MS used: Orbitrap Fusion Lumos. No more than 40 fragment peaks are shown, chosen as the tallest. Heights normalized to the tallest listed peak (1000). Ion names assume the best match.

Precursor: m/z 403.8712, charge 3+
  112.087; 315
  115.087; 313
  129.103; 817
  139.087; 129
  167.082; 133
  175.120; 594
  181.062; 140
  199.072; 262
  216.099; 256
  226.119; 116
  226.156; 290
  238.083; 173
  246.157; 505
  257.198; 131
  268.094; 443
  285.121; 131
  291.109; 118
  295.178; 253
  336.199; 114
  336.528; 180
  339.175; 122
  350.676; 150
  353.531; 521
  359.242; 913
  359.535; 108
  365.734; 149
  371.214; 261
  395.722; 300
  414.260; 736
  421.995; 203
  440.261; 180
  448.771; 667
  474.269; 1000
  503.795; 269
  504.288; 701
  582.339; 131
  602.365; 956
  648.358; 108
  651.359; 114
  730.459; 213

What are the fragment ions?
112.087 = R-NH3 immonium, 175.120 = y1, 199.072 = b2-NH3, 216.099 = b2, 226.156 = internal PK, 246.157 = y2, 257.198 = internal KK, 285.121 = b3-H3PO4, 359.242 = y3, 365.734 = y6++, 371.214 = precursor-H3PO4+++, 414.260 = y7++, 448.771 = y8-H3PO4++, 474.269 = y4, 602.365 = y5, 730.459 = y6

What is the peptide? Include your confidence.
SQS(ph)PKKDIAR, 0.99

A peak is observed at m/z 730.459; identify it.
m/z 730.459 represents y6, namely the last 6 residues (KKDIAR), charge 1+.

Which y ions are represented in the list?
y1, y2, y3, y4, y5, y6 and y7.